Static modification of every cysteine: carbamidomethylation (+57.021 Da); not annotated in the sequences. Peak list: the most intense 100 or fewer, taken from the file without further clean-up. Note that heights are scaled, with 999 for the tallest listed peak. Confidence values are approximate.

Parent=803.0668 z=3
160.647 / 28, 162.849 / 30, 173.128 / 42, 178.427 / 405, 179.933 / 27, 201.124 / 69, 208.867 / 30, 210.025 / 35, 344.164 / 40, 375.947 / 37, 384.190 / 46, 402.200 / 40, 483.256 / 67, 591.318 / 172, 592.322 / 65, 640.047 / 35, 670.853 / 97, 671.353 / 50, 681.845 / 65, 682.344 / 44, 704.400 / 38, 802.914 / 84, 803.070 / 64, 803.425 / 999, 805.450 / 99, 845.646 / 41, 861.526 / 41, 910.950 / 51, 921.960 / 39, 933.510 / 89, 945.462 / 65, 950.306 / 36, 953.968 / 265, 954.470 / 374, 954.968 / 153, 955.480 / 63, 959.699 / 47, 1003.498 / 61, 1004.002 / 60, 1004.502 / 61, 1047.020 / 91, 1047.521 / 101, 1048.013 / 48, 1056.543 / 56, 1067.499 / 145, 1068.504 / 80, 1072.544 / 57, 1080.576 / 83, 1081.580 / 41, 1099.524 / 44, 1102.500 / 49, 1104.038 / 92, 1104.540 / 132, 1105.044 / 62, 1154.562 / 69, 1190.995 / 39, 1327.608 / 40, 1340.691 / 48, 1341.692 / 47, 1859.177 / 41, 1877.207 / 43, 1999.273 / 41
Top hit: VTNSVSSELQPYFQTLPVM(ox)TK + a sodium ion in place of a proton (+21.982 Da) (site open) - 90%
Species: Homo sapiens
Fragment annotation: 173.128 [a2] | 201.124 [b2] | 344.164 [int. PVM(ox)] | 384.190 [b4-H2O] | 402.200 [b4] | 483.256 [b5-H2O] | 591.318 [y5] | 592.322 [y5 iso1] | 670.853 [y11^2+] | 671.353 [y11^2+ iso1] | 704.400 [y6] | 803.070 [parent^3+] | 805.450 [y7] | 933.510 [y8] | 945.462 [y16-NH3^2+] | 953.968 [y16^2+] | 954.470 [y16^2+ iso1] | 954.968 [y16^2+ iso2] | 1003.498 [y17^2+] | 1004.002 [y17^2+ iso1] | 1004.502 [y17^2+ iso2] | 1047.020 [y18^2+] | 1047.521 [y18^2+ iso1] | 1067.499 [b10] | 1068.504 [b10 iso1] | 1080.576 [y9] | 1081.580 [y9 iso1] | 1104.038 [y19^2+] | 1104.540 [y19^2+ iso1] | 1105.044 [y19^2+ iso2] | 1154.562 [y20^2+] | 1327.608 [b12] | 1340.691 [y11] | 1341.692 [y11 iso1]

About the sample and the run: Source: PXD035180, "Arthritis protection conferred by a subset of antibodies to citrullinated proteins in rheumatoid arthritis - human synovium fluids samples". Species sampled: Homo sapiens. Sample details: material: synovial fluid, immunoprecipitated; clinical group: rheumatoid arthritis. Protein cleavage by trypsin. Instrument = Orbitrap Fusion Lumos; fragmentation = HCD.